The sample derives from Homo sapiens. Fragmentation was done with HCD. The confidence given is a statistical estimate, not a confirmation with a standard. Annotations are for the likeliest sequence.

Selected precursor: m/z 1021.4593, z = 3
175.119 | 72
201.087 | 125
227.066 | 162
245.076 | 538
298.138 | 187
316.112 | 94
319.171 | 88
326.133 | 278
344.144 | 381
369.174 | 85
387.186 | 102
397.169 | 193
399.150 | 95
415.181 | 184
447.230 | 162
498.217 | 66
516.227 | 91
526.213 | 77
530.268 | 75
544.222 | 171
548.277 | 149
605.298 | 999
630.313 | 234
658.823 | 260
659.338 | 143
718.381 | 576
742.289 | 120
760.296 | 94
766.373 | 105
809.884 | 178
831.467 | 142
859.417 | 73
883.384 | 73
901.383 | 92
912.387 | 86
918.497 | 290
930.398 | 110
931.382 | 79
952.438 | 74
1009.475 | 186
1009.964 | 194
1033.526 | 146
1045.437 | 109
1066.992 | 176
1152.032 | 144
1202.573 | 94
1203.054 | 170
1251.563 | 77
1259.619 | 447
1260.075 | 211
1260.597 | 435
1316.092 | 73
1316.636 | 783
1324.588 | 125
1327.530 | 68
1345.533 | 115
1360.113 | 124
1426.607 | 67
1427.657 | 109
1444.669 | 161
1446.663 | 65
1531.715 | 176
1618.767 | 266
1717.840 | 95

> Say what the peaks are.
319.17  y3+ +SRG
447.23  y4+ +Q
548.28  y5+ +T
605.30  y6+ +G
718.38  y7+ +L
831.47  y8+ +L
918.50  y9+ +S
1033.53  y10+ +D
1259.62  y12+ +PE
630.31  y12++
1316.64  y13+ +G
658.82  y13++
1531.72  y15+ +SQ
766.37  y15++
1618.77  y16+ +S
809.88  y16++
1717.84  y17+ +V
859.42  y17++
1009.48  y21++
1066.99  y22++ +D
1152.03  y23++ +K[Acetyl]
1260.08  y25++ +DT
1324.59  y26++ +E
1360.11  y27++ +A
245.08  b2+ +ED
344.14  b3+ +V
415.18  b4+ +A
544.22  b5+ +E
760.30  b7+ +DT
930.40  b8+ +K[Acetyl]
1045.44  b9+ +D
1345.53  b13+
530.27  y5-H2O+
1427.66  y14-NH3+
1251.56  y25-NH3++
1316.09  y26-NH3++
227.07  b2-H2O+
326.13  b3-H2O+
397.17  b4-H2O+
526.21  b5-H2O+
742.29  b7-H2O+
912.39  b8-H2O+
1327.53  b13-H2O+
387.19  a4+
516.23  a5+
201.09  int. AE
316.11  int. AED
399.15  int. GPED

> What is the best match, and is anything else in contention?
1. EDVAEDTK[Acetyl]DGGGEVSSQGPEDSLLGTQSRG - very strong, 99%